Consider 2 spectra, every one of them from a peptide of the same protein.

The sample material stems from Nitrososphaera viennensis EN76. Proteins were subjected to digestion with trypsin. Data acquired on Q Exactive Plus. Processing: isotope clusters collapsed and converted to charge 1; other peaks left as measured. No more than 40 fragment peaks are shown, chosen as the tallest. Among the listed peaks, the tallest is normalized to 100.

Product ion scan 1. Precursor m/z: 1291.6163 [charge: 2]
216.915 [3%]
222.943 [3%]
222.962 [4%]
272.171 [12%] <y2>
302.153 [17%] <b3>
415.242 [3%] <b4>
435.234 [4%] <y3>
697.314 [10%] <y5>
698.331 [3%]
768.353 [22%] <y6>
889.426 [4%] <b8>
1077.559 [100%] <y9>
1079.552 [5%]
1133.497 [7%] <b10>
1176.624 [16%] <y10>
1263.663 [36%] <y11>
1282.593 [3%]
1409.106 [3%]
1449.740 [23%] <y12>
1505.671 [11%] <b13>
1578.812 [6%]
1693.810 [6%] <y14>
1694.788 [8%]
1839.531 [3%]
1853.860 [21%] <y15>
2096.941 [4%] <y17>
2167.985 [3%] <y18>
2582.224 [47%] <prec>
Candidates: {"LGMIADKC(cam)DEWSVPLVAMMYPR": "very high"}

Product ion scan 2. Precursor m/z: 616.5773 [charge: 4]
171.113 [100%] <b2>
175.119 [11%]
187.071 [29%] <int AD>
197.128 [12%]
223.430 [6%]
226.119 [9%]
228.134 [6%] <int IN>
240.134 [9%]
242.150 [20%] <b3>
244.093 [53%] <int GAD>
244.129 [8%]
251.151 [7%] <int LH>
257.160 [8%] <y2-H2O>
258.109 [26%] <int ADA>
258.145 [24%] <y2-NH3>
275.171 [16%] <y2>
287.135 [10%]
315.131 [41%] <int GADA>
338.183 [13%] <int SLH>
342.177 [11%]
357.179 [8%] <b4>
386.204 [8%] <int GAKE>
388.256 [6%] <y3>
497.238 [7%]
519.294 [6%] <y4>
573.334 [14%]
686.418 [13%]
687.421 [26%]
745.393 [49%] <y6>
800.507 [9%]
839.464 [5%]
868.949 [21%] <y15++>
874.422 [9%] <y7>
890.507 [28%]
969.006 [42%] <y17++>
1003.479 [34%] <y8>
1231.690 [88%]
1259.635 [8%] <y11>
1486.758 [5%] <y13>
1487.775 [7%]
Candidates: {"LGADAVSLHINIGAKEEPEMLQK": "very high"}

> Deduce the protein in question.
2-amino-3,7-dideoxy-D-threo-hept-6-ulosonate synthase (aroGFH, A0A060HNK9).

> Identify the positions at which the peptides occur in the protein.
LGADAVSLHINIGAKEEPEMLQK (100-122), LGMIADKCDEWSVPLVAMMYPR (123-144).

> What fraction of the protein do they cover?
Of the 260 residues in the protein, the peptides cover 45, or 17%.